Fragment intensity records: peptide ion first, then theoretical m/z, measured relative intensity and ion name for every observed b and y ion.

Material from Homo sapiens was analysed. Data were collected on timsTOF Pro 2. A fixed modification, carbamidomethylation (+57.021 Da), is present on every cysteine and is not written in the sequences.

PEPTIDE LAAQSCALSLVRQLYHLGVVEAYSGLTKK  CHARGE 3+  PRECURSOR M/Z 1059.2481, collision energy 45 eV
434.250	44	y8^2
471.256	45	b5
633.393	72	y6
699.880	90	b13^2
796.456	64	y7
867.493	57	y8
906.483	49	b16^2
963.025	57	b17^2
991.536	33	b18^2
996.536	80	y9
1041.070	43	b19^2
1090.604	82	b20^2
1095.604	33	y10
1114.593	31	b11
1137.652	85	y20^2
1181.168	73	y21^2
1194.673	66	y11
1237.710	44	y22^2
1251.694	62	y12
1272.176	41	b23^2
1344.202	7	b25^2
1364.778	44	y13
1396.760	100	y25^2
1451.268	45	b27^2
1501.837	39	y14
1511.836	59	b14
1674.900	39	b15

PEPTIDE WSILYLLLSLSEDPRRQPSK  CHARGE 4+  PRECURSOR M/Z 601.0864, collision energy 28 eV
434.759	53	y7^2
459.256	4	y4
656.852	37	y11^2
663.350	43	b5
700.368	50	y12^2
756.910	100	y13^2
776.434	21	b6
813.452	64	y14^2
868.511	50	y7
889.518	55	b7
951.526	4	y16^2
1002.602	51	b8
1089.634	4	b9
1289.750	4	b11
1312.697	4	y11

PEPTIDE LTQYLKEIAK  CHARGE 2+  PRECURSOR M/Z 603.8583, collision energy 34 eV
215.139	47	b2
218.150	10	y2
331.234	53	y3
343.198	48	b3
460.277	69	y4
506.261	34	b4
588.372	73	y5
619.345	42	b5
701.456	45	y6
747.440	21	b6
864.519	62	y7
876.483	33	b7
989.567	27	b8
992.578	100	y8
1060.604	36	b9
1093.625	30	y9

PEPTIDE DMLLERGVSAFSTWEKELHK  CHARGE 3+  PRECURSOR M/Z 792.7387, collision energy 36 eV
284.172	90	y2
360.159	89	b3
473.243	62	b4
485.261	68	y7^2
535.785	33	y8^2
653.827	21	b12^2
654.393	20	y5
758.387	37	b6
783.436	46	y6
914.476	31	b8
969.515	71	y7
990.480	64	b17^2
1072.546	63	b10
1115.552	100	b19^2
1157.595	19	y9
1219.614	43	b11

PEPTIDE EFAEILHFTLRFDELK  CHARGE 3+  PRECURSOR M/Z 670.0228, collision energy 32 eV
260.197	96	y2
389.239	87	y3
653.351	63	y10^2
703.366	57	b6
709.893	94	y11^2
752.901	72	b12^2
766.435	59	y12^2
807.436	29	y6
830.956	59	y13^2
866.475	100	y14^2
874.936	54	b14^2
931.478	66	b15^2
940.009	66	y15^2
1021.568	55	y8
1168.636	30	y9
1418.779	33	y11

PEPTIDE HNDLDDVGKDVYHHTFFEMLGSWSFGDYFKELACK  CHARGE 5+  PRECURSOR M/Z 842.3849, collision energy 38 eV
307.143	55	y2
480.220	15	b4
491.265	73	y4
595.247	51	b5
710.274	50	b6
732.845	74	y12^2
754.842	68	b13^2
823.371	90	b14^2
825.885	64	y13^2
869.401	88	y14^2
947.429	76	b16^2
954.453	100	y16^2
994.459	37	b9
1084.495	54	y18^2
1085.485	57	b18^2
1158.029	37	y19^2
1231.563	48	y20^2
1282.087	64	y21^2

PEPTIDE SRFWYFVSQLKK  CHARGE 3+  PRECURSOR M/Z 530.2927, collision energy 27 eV
275.208	8	y2
302.195	13	y5^2
351.729	22	y6^2
370.679	16	b5^2
388.292	10	y3
391.209	17	b3
425.263	18	y7^2
444.214	17	b6^2
493.748	11	b7^2
506.795	12	y8^2
516.350	14	y4
577.288	72	b4
603.382	77	y5
702.451	100	y6
721.883	6	b11^2
740.352	72	b5
751.419	18	y11^2
849.519	34	y7
887.420	39	b6
986.488	11	b7
1012.583	12	y8
1073.520	7	b8
1201.579	6	b9
1314.663	9	b10

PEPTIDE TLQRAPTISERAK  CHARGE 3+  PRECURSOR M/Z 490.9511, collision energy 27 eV
285.672	44	b5^2
334.198	32	b6^2
352.208	34	y6^2
441.264	54	b8^2
451.259	31	y8^2
503.294	27	y4
564.828	35	y10^2
570.336	51	b5
590.326	100	y5
628.857	59	y11^2
685.399	60	y12^2
703.410	28	y6
768.436	38	b7
804.457	37	y7
881.520	29	b8
901.510	3	y8
968.552	4	b9

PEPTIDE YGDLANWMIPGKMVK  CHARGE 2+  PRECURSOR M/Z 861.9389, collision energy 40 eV
336.119	33	b3
377.222	29	y3
449.203	24	b4
505.317	28	y4
520.240	22	b5
562.338	39	y5
634.283	21	b6
659.391	100	y6
772.475	25	y7
820.362	8	b7
903.515	16	y8
951.403	14	b8
1064.487	19	b9
1089.595	3	y9
1203.638	21	y10
1218.561	19	b11
1274.675	16	y11